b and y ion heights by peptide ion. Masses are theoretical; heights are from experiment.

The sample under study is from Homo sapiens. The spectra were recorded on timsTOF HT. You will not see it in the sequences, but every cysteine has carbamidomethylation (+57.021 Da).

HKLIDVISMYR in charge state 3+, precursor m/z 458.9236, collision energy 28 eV
266.161 19 b2
338.182 20 y2
353.716 17 b6^2
379.245 15 b3
469.223 26 y3
492.329 12 b4
498.763 25 y8^2
556.255 100 y4
607.356 47 b5
669.339 88 y5
706.425 39 b6
768.407 11 y6
883.434 19 y7

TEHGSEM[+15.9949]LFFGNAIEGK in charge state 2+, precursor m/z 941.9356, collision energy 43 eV
368.156 78 b3
446.261 81 y4
788.288 97 b7
835.431 100 y8
901.372 59 b8
982.499 76 y9
1048.440 53 b9

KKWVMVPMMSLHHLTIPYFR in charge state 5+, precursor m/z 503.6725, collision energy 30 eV
485.251 89 y3
582.303 56 y4
648.864 35 y10^2
673.385 62 b5
695.388 46 y5
772.454 100 b6
796.435 38 y6
823.421 74 y13^2

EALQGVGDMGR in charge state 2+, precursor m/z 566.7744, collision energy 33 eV
314.171 48 b3
363.181 43 y3
478.208 64 y4
535.229 97 y5
634.298 92 y6
691.319 100 y7
819.378 94 y8
932.462 28 y9

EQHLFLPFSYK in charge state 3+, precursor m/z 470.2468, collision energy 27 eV
310.176 28 y2
321.168 63 y5^2
377.710 7 y6^2
395.167 50 b3
397.208 50 y3
451.245 5 y7^2
508.251 47 b4
544.277 80 y4
576.316 20 y9^2
640.345 5 y10^2
641.329 100 y5
655.320 63 b5
754.413 19 y6
768.404 28 b6
901.482 5 y7
1014.566 6 y8

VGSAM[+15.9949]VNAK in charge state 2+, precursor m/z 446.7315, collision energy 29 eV
315.166 43 b4
332.193 23 y3
431.261 51 y4
578.297 52 y5
649.334 40 y6
736.366 68 y7
793.387 100 y8

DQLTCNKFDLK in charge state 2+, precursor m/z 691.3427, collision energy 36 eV
244.093 100 b2
375.224 61 y3
522.292 40 y4
650.387 26 y5
764.430 43 y6
924.461 61 y7
1025.508 39 y8
1122.488 68 b9
1138.593 45 y9

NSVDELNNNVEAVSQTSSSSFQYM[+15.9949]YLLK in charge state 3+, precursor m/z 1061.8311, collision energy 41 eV
260.197 62 y2
301.151 44 b3
373.281 39 y3
416.178 44 b4
536.344 48 y4
545.220 88 b5
561.289 29 y8^2
604.805 36 y9^2
648.321 21 y10^2
658.304 67 b6
683.380 95 y5
691.837 19 y11^2
735.353 50 y12^2
772.347 85 b7
785.877 45 y13^2
846.443 69 y6
849.906 26 y14^2
886.390 52 b8
893.422 100 y15^2
942.956 50 y16^2
974.502 21 y7
978.475 21 y17^2
1000.433 34 b9
1042.996 52 y18^2
1092.530 27 y19^2
1099.501 56 b10
1121.570 56 y8
1149.552 21 y20^2
1206.573 26 y21^2
1208.602 56 y9
1228.544 33 b11
1263.594 35 y22^2
1295.634 26 y10
1299.581 19 b12
1320.136 38 y23^2
1382.666 24 y11
1384.658 18 y24^2
1398.650 36 b13
1442.171 36 y25^2
1469.698 26 y12
1485.682 13 b14
1570.746 28 y13
1613.740 12 b15

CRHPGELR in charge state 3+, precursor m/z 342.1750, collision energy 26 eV
288.203 40 y2
317.139 44 b2
417.246 6 y3
454.198 22 b3
474.267 100 y4
571.320 52 y5
608.272 6 b5
708.379 5 y6

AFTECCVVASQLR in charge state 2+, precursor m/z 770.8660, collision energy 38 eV
219.113 52 b2
320.160 41 b3
416.262 100 y3
449.203 36 b4
503.294 46 y4
574.331 94 y5
609.234 37 b5
673.399 67 y6
769.264 23 b6
772.468 61 y7
868.333 46 b7
932.498 88 y8
1092.529 50 y9
1221.571 58 y10
1322.619 41 y11

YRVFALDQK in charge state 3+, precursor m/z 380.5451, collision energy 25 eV
275.171 100 y2
320.172 90 b2
390.198 61 y3
419.240 42 b3
503.282 22 y4
566.309 65 b4
574.320 19 y5
637.346 34 b5
721.388 37 y6
750.430 25 b6
865.457 39 b7

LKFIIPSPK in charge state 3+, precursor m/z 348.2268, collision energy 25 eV
244.166 100 y2
331.198 50 y3
389.255 31 b3
428.250 59 y4
502.339 30 b4
541.334 26 y5

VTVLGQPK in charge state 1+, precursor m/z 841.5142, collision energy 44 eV
244.166 89 y2
300.192 100 b3
413.276 51 b4
429.246 89 y4
470.297 67 b5
542.330 77 y5
598.356 73 b6
641.398 40 y6